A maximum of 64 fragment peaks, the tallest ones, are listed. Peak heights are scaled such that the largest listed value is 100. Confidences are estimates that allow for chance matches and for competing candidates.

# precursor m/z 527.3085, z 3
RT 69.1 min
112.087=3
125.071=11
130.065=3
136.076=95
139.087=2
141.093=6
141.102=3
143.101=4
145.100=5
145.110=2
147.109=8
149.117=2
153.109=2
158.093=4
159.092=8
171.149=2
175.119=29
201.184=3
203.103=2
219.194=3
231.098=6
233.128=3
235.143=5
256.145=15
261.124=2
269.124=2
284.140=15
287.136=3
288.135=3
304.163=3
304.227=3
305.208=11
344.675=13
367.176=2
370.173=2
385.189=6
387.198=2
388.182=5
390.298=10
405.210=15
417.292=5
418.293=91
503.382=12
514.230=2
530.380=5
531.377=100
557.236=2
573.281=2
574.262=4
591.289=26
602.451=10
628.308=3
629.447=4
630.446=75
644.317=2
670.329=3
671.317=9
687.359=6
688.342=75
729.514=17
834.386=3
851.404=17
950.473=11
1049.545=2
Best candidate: (itraq8)-LLVVYPWTQ(deam)R
Reliability: firm, 99%
Modifications: an iTRAQ 8-plex tag on the N-terminus and deamidation on Q9; Calculated mass: 1578.9077 Da; Mass error: -2.5 ppm; Intensity explained: 87%; Cleavages seen: 9 of 9; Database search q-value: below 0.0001; Neutral mass: 1578.904 Da
Peak annotations:
112.087=3 <immonium R-NH3>
125.071=11 <unknown>
130.065=3 <unknown>
136.076=95 <immonium Y>
139.087=2 <unknown>
141.093=6 <unknown>
141.102=3 <unknown>
143.101=4 <unknown>
145.100=5 <unknown>
145.110=2 <unknown>
147.109=8 <unknown>
149.117=2 <unknown>
153.109=2 <unknown>
158.093=4 <y1-NH3>
159.092=8 <immonium W>
171.149=2 <unknown>
175.119=29 <y1>
201.184=3 <unknown>
203.103=2 <int. TQ(deam)-CO>
219.194=3 <unknown>
231.098=6 <int. TQ(deam)>
233.128=3 <int. YP-CO>
235.143=5 <unknown>
256.145=15 <int. PW-CO>
261.124=2 <int. YP>
269.124=2 <unknown>
284.140=15 <int. PW>
287.136=3 <y2-NH3>
288.135=3 <int. WT>
304.163=3 <y2>
304.227=3 <unknown>
305.208=11 <unknown>
344.675=13 <y5++>
367.176=2 <int. PWT-H2O>
370.173=2 <unknown>
385.189=6 <int. PWT>
387.198=2 <y3-H2O>
388.182=5 <y3-NH3>
390.298=10 <a1>
405.210=15 <y3>
417.292=5 <unknown>
418.293=91 <b1>
503.382=12 <a2>
514.230=2 <int. PWTQ(deam)>
530.380=5 <unknown>
531.377=100 <b2>
557.236=2 <unknown>
573.281=2 <y4-H2O>
574.262=4 <y4-NH3>
591.289=26 <y4>
602.451=10 <a3>
628.308=3 <unknown>
629.447=4 <unknown>
630.446=75 <b3>
644.317=2 <unknown>
670.329=3 <y5-H2O>
671.317=9 <y5-NH3>
687.359=6 <unknown>
688.342=75 <y5>
729.514=17 <b4>
834.386=3 <y6-NH3>
851.404=17 <y6>
950.473=11 <y7>
1049.545=2 <y8>

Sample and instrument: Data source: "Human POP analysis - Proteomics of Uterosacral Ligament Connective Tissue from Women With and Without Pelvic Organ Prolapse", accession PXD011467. Organism(s): Homo sapiens. The study looks for proteins that differ in uterosacral ligament connective tissue between women with pelvic organ prolapse and control women. Tissue from four prolapse patients and four controls was labelled with iTRAQ, and the labelled samples were pooled and analysed together; candidates were checked by western blot. Sample details: material: uterosacral ligament connective tissue. Digestion was done with trypsin. Tandem mass spectra were obtained on Q Exactive.